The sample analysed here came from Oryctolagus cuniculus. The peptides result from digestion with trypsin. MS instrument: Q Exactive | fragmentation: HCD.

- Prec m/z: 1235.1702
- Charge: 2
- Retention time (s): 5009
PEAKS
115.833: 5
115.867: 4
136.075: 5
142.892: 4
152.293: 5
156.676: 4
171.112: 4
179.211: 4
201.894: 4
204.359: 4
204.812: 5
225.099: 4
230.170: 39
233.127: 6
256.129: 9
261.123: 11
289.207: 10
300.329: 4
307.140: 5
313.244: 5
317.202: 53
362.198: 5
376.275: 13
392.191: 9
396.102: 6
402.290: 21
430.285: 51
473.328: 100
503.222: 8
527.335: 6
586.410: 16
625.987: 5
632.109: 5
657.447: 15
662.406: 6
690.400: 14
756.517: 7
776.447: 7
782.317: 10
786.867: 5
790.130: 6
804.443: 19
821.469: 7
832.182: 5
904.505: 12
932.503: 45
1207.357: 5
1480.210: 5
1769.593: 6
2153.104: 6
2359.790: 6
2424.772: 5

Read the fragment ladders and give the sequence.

The precursor m/z of 1235.1702 at charge 2+ translates to a neutral mass of 2468.326 Da.

Reading from the C-terminal end, the y series starts at water plus a proton (19.018):
y1 376.275: +357.257 = K(+229.16)
y2 473.328: +97.053 = P
y3 586.410: +113.082 = L/I
y4 657.447: +71.037 = A
y5 756.517: +99.070 = V
Taking the last y ion from MH+ leaves 1712.82 = unidentified residues

b fragments, read from the N-terminus, starting with one proton (1.007):
b1 317.202: +316.195 = S with the terminal +229.16
b2 430.285: +113.083 = L/I
b3 527.335: +97.050 = P
b4 690.400: +163.065 = Y
b5 804.443: +114.043 = N
b6 932.503: +128.060 = Q

b 932.503 plus y 756.517 differs from the neutral mass plus two protons by 781.32 = unidentified residues

The steps fix [TMT6plex]-SLPYNQ<781.32>VALPK[TMT6plex], where a mass stands for residues that they leave open. Any L could be I.

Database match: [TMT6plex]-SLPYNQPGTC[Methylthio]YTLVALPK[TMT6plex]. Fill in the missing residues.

781.32 = PGTC[Methylthio]YTL (calculated 781.314)
Its calculated mass is 2468.321 Da, and the precursor gives 2468.326.

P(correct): 99%
Ions assigned:
ion	m/z
y1+	376.275
y2+	473.328
y3+	586.410
y4+	657.447
y5+	756.517
b1+	317.202
b2+	430.285
b3+	527.335
b4+	690.400
b5+	804.443
b6+	932.503
a1+	289.207
a2+	402.290
a4+	662.406
a5+	776.447
a6+	904.505
int. VA	171.112
int. PY-CO	233.127
int. PGT	256.129
int. PY	261.123
int. PYNQ	503.222
Y immonium	136.075
tag ion	230.170